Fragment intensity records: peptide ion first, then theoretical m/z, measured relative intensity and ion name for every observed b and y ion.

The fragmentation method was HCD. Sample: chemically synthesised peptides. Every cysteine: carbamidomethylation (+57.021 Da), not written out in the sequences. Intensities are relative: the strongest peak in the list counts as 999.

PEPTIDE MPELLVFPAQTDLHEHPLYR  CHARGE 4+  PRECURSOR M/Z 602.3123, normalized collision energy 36
175.119 307 y1
274.663 64 y4++
338.182 53 y2
343.193 45 y5++
358.143 208 b3
471.227 289 b4
476.243 299 y7++
526.267 129 y13+++
532.785 203 y8++
548.319 999 y4
584.311 350 b5
590.299 123 y9++
640.823 285 y10++
683.380 396 b6
685.378 698 y5
704.852 155 y11++
740.371 410 y12++
788.897 415 y13++
814.421 499 y6
830.448 155 b7
862.431 50 y14++
951.480 430 y7
1064.564 175 y8
1179.591 104 y9
1280.638 115 y10

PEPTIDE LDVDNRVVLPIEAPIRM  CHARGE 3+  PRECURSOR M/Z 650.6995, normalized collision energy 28
150.058 378 y1
229.118 699 b2
258.652 79 y4++
406.717 60 b7++
456.251 108 b8++
463.760 999 y8++
516.296 310 y4
520.302 204 y9++
561.319 223 b10++
587.333 318 y5
617.861 120 b11++
682.383 103 b12++
716.376 659 y6
717.901 98 b13++
754.443 112 y13++
811.956 406 y14++
812.426 493 b7
829.460 168 y7
861.490 327 y15++
911.495 308 b8
919.004 127 y16++
926.513 866 y8
1024.579 655 b9

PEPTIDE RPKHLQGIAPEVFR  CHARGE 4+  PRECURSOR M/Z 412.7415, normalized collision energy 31
175.119 293 y1
211.132 21 y3++
254.157 72 b6+++
254.161 72 b2
310.859 7 b8+++
316.703 14 b5++
322.187 532 y2
324.179 429 y5++
359.698 11 y6++
380.732 77 b6++
382.256 22 b3
409.243 290 b7++
421.256 826 y3
465.785 456 b8++
501.304 999 b9++
519.315 36 b4
549.830 31 b10++
550.298 519 y4
614.352 72 b11++
632.399 34 b5
647.351 306 y5
718.388 18 y6
746.425 8 y13++
760.458 52 b6
817.479 47 b7
930.563 19 b8
1001.600 33 b9

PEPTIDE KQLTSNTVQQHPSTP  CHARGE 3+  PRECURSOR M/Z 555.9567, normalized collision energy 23
116.071 800 y1
217.118 64 y2
370.245 40 b3
387.211 275 b7++
397.693 69 y7++
401.203 40 y4
436.745 104 b8++
538.262 146 y5
633.333 97 b11++
666.321 62 y6
672.367 121 b6
725.376 126 b13++
773.415 443 b7
775.900 999 b14++
794.379 594 y7
872.484 89 b8
893.448 87 y8

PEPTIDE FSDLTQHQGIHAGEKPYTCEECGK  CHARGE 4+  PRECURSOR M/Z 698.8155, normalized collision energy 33
147.113 139 y1
204.134 297 y2
235.108 358 b2
247.107 95 y4++
350.135 776 b3
364.165 426 y3
493.208 176 y4
555.905 295 y14+++
564.266 130 b5
564.278 130 b10++
572.226 496 y9++
622.250 80 y5
632.807 101 b11++
636.273 208 y10++
700.979 591 y18+++
729.305 181 y12++
743.665 99 y19+++
761.358 140 b14++
764.824 329 y13++
777.348 854 y20+++
782.281 378 y6
815.042 260 y21+++
825.405 154 b15++
833.353 391 y14++
853.385 587 y22+++
882.395 644 y23+++
882.716 736 b23+++
918.406 232 y16++
982.435 148 y17++
1046.392 179 y8
1050.965 319 y18++
1114.994 109 y19++
1143.445 999 y9

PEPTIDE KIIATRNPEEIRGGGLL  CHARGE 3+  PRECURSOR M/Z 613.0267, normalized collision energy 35
132.102 33 y1
242.186 39 b2
245.186 9 y2
342.232 3 b6++
355.270 15 b3
399.253 5 b7++
416.250 3 y5
426.307 3 b4
512.301 4 b9++
520.790 9 y10++
527.355 3 b5
572.352 13 y6
576.822 5 b10++
633.364 2 b11++
655.862 15 y12++
706.386 65 y13++
711.415 3 b12++
741.905 336 y14++
768.436 4 b14++
796.947 17 b15++
798.447 999 y15++
814.478 33 y8
853.489 18 b16++
854.989 381 y16++
943.521 7 y9
1040.573 46 y10
1152.637 2 b10
1154.616 23 y11

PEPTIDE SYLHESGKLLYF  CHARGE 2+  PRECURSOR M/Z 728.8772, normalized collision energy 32
166.086 352 y1
251.103 701 b2
329.150 999 y2
364.187 82 b3
442.234 47 y3
451.722 195 b8++
501.246 406 b4
508.264 426 b9++
547.287 487 y9++
564.806 209 b10++
603.830 102 y10++
630.288 506 b5
646.338 118 b11++
717.320 203 b6
740.434 51 y6
774.342 213 b7
827.466 144 y7
902.437 553 b8
956.509 156 y8
1015.521 383 b9
1093.568 286 y9
1128.605 461 b10

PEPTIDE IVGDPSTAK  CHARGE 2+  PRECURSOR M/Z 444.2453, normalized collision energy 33
147.113 77 y1
213.160 139 b2
218.150 82 y2
270.181 10 b3
319.198 139 y3
385.208 12 b4
406.230 54 y4
503.282 999 y5
618.309 34 y6
670.341 7 b7
675.331 515 y7
774.399 226 y8

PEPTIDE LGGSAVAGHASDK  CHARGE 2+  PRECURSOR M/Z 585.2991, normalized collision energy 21
147.113 226 y1
171.113 176 b2
315.166 271 b4
386.203 350 b5
420.209 220 y4
485.272 446 b6
500.246 826 y11++
512.246 272 b12++
528.757 880 y12++
556.309 307 b7
614.289 919 y6
685.326 999 y7
784.395 763 y8
855.432 384 y9
1023.485 280 b12

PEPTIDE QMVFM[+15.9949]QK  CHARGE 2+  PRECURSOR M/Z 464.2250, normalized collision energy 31
147.113 554 y1
260.106 96 b2
275.171 194 y2
285.141 63 y4++
334.675 120 y5++
359.175 63 b3
422.207 493 y3
569.275 999 y4
668.344 540 y5
781.337 16 b6
799.384 67 y6

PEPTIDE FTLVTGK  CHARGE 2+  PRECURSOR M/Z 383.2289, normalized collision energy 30
147.113 124 y1
204.134 332 y2
249.123 233 b2
259.171 12 y5++
305.182 999 y3
309.695 7 y6++
362.207 10 b3
404.250 462 y4
517.334 765 y5
618.382 548 y6

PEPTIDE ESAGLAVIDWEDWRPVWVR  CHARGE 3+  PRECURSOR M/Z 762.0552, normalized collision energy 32
175.119 134 y1
217.082 55 b2
345.140 50 b4
458.225 45 b5
499.788 563 y7++
557.301 66 y8++
656.388 86 y5
714.862 489 y10++
772.376 192 y11++
828.918 577 y12++
878.452 591 y13++
913.970 999 y14++
970.513 118 y15++
998.568 102 y7
999.023 276 y16++
1034.542 166 y17++